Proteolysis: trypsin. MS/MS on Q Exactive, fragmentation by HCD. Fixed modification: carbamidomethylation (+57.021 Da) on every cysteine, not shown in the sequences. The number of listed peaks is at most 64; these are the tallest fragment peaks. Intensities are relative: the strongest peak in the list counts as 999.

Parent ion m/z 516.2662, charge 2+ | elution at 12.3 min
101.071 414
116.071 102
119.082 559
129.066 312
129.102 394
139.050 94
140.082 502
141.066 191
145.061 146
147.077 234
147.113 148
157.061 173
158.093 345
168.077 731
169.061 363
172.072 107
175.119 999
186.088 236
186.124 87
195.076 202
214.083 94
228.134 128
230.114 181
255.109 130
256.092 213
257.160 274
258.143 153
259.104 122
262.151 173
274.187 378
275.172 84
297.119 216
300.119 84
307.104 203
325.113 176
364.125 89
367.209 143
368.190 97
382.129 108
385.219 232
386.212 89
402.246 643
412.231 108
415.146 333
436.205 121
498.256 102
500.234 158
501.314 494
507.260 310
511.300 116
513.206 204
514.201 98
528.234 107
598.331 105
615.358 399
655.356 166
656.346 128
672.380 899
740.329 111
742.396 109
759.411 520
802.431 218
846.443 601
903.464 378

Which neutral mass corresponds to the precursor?
1030.518 Da, the result of (m/z minus 1.00728) times 2.

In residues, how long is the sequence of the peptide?
It contains 10 residues.

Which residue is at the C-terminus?
Arginine [R].

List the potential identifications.
QGSSGNVQVR [0.99]

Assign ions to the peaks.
{"a1": 101.071, "int GS": 145.061, "a2": 158.093, "b2-H2O": 168.077, "b2-NH3": 169.061, "int GN": 172.072, "y1": 175.119, "b2": 186.088, "int VQ": 228.134, "b3-H2O": 255.109, "b3-NH3": 256.092, "y2-NH3": 257.160, "int SGN": 259.104, "y2": 274.187, "y3-NH3": 385.219, "y3": 402.246, "y4": 501.314, "precursor-H2O 2+": 507.260, "b6-H2O": 513.206, "y5-NH3": 598.331, "y5": 615.358, "y6-NH3": 655.356, "y6": 672.380, "b8-H2O": 740.329, "y7": 759.411, "y8": 846.443, "y9": 903.464}

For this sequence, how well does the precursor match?
The error is +2.2 ppm, given a calculated m/z of 516.2651.